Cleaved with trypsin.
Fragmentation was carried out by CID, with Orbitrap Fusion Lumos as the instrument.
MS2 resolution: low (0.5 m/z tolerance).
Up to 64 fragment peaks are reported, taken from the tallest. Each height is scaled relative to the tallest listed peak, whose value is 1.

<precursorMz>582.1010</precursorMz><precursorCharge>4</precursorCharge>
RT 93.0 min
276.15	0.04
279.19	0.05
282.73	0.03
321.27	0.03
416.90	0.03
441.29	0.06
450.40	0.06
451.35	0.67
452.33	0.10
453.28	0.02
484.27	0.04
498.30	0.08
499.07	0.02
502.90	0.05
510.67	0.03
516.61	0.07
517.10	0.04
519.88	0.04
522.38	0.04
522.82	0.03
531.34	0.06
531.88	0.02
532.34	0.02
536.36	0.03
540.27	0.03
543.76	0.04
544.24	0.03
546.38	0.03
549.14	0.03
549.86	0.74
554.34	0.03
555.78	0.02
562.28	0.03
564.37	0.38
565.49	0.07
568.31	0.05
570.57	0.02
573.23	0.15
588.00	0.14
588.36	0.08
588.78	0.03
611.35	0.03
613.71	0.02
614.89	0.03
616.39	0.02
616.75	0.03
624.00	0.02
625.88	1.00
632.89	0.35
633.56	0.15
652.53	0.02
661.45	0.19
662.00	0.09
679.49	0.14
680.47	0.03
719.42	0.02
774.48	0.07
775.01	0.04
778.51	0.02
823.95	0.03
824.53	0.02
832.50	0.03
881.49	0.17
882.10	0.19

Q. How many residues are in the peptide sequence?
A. 13 amino acid residues.

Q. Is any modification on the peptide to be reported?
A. Yes. What should be reported: a TMTpro tag on the N-terminus, a TMTpro tag on K6 and a TMTpro tag on K13.

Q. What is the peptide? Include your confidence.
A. (tmtpro)-LEGDLK(tmtpro)GPEVDIK(tmtpro)
Probability correct: 95%

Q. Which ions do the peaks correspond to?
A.
y1+ 451.35
y2+ 564.37
b6++ 632.89
b7++ or y3-H2O+ 661.45
y3+ 679.49
y1+ 13C 452.33
y2+ 13C 565.49
b5+ 832.50
y3+ 13C 680.47
y4+ 778.51
b4+ 719.42

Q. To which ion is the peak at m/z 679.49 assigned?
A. m/z 679.49 = y3+; the last 3 residues (DIK), charge 1+.

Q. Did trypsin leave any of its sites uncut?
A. Cleavage did not occur after K6; the total is 1.

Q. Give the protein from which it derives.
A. Neuroblast differentiation-associated protein AHNAK (AHNAK, Q09666), residues 3568 to 3580.

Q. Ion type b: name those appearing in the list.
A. b4, b5 and b6.